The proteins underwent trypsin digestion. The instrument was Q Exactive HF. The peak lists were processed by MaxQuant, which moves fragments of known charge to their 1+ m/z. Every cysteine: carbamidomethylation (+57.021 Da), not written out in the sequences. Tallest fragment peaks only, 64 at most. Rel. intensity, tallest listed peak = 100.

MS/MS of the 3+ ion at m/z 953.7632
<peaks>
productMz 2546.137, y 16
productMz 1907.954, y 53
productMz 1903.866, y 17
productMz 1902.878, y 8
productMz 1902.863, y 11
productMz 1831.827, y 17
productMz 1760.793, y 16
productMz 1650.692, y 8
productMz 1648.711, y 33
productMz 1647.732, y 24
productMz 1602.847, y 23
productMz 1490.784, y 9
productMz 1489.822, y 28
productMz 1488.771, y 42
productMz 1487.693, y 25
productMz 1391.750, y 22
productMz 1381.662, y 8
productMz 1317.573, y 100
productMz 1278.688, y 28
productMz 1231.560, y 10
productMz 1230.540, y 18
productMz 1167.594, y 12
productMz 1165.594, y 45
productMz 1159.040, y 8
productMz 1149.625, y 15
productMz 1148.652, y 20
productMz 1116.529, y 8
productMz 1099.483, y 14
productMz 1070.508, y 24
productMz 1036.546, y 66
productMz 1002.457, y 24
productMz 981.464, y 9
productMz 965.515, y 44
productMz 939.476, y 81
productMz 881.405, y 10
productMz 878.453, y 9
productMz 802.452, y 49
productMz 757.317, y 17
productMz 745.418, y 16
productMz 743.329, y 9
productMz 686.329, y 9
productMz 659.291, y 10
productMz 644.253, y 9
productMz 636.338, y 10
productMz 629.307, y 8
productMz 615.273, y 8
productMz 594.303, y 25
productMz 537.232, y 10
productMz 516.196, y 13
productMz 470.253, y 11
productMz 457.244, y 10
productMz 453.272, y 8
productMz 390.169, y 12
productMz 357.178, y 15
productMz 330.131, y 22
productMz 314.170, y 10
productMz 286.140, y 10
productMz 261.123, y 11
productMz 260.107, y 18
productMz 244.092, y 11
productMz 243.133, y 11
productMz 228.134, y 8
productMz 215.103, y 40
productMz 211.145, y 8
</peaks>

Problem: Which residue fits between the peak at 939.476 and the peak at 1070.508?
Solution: The peaks are 131.032 apart, matching methionine (M) with residue mass 131.040.

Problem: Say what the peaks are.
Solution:
457.244	y3
594.303	y4
939.476	y7
1070.508	y8
1230.540	y9
1317.573	y10
659.291	y10++
1487.693	y12
1647.732	y13
1760.793	y14
1831.827	y15
1902.863	y16
2546.137	y22
215.103	b2
314.170	b3
615.273	b6
743.329	b7
1099.483	b11
286.140	DVA internal
330.131	DVD internal
357.178	DVAA internal
1903.866	y16 M+1

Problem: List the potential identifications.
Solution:
- VDVDDAQDVAALCGISCMPTFHFYK (confidence 99%)

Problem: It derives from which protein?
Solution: Thioredoxin (txnb, Q6DGI6), residues 59 to 83.

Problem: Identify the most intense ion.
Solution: m/z 1317.573 corresponds to y10, i.e. the last 10 residues (SCMPTFHFYK), charge 1+.

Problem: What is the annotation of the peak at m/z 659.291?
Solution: Ion y10++ is the peak at m/z 659.291: the last 10 residues (SCMPTFHFYK), charge 2+.

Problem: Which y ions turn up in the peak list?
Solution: y3, y4, y7, y8, y9, y10, y12, y13, y14, y15, y16 and y22.